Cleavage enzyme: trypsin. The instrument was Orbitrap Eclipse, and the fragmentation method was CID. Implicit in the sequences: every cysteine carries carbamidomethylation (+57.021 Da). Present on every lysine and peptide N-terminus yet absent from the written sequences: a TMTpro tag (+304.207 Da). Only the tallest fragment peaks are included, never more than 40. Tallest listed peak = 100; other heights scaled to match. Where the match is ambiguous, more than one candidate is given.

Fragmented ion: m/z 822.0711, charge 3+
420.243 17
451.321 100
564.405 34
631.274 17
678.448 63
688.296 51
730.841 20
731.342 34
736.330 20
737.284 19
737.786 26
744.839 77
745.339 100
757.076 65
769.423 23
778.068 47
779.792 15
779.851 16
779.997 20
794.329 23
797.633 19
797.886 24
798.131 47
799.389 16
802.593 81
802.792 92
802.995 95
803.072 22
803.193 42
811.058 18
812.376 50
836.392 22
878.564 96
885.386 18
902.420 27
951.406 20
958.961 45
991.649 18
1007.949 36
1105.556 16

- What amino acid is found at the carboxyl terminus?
  K, that is, lysine.

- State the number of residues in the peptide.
  Residue count: 15.

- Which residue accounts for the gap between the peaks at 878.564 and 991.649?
  The step is 113.085; leucine or isoleucine (L/I) has residue mass 113.084 and matches it.

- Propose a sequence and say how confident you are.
  DNYDES(+79.97)HNNISLNLK
P(correct): 99%

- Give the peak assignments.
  {"451.32": "y1", "564.41": "y2", "678.45": "y3", "878.56": "y5", "991.65": "y6", "420.24": "b1", "812.38": "b4", "737.28": "b9 2+", "631.27": "b8-H3PO4 2+", "688.30": "b9-H3PO4 2+", "744.84": "b10-H3PO4 2+", "737.79": "b9 2+ 13C", "745.34": "b10-H3PO4 2+ 13C"}

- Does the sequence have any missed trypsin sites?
  No missed sites.